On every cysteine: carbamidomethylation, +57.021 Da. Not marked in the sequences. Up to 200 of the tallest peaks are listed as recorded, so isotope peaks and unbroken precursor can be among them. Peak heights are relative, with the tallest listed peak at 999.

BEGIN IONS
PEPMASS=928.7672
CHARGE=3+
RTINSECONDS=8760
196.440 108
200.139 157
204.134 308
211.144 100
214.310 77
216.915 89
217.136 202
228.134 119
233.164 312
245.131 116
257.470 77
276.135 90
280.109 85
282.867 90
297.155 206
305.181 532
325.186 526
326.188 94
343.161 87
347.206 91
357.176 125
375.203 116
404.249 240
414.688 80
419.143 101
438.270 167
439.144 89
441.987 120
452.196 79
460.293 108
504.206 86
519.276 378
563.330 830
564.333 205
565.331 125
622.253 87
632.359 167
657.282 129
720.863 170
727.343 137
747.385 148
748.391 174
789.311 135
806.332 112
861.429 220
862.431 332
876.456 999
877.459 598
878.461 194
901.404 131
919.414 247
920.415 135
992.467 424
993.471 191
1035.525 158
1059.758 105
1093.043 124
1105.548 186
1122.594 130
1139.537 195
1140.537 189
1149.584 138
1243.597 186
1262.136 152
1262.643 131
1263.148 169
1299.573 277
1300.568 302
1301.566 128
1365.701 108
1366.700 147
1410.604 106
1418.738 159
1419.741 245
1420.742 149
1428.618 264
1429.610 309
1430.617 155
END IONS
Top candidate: LMSANSSDLPLNIECFMNDIDVTGK
Est. probability: 99%
Mods: only the fixed ones; Theoretical neutral mass: 2783.2816 Da; Share of listed intensity explained: 46%; Backbone bonds with an ion: 15 of 24; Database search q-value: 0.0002; Source protein: Heat shock protein 4b (HSPA4, A0A671WZR4); Position in protein: 276-300; Species: Sparus aurata; Neutral mass: 2783.280 Da; Residues whose order the peaks leave open: L1-M2, S3-D8, P10-N12, G24-K25
Ion assignments:
  204.134 y2
  305.181 y3
  404.249 y4
  519.276 y5
  632.359 y6
  747.385 y7
  861.429 y8
  992.467 y9
  1139.537 y10
  1299.573 y11
  1428.618 y12
  245.131 b2
  806.332 b8
  919.414 b9
  1243.597 b12
  1410.604 y12-H2O
  789.311 b8-NH3
  901.404 b9-H2O
  217.136 a2
  325.186 int PLN
  343.161 int NDI
  357.176 int NIE
  438.270 int LPLN
  439.144 int CFM
  727.343 int PLNIEC
  326.188 int PLN isotope
  920.415 b9 isotope
  993.471 y9 isotope
  1140.537 y10 isotope
  1300.568 y11 isotope
  1301.566 y11 2nd isotope
  1429.610 y12 isotope
  1430.617 y12 2nd isotope

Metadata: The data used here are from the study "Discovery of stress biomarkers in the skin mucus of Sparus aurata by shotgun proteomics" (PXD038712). The sample was prepared from Sparus aurata. Experimental condition: material: skin mucus; treatment: hypoxia. Proteolytic enzyme: trypsin. Instrument: Q Exactive.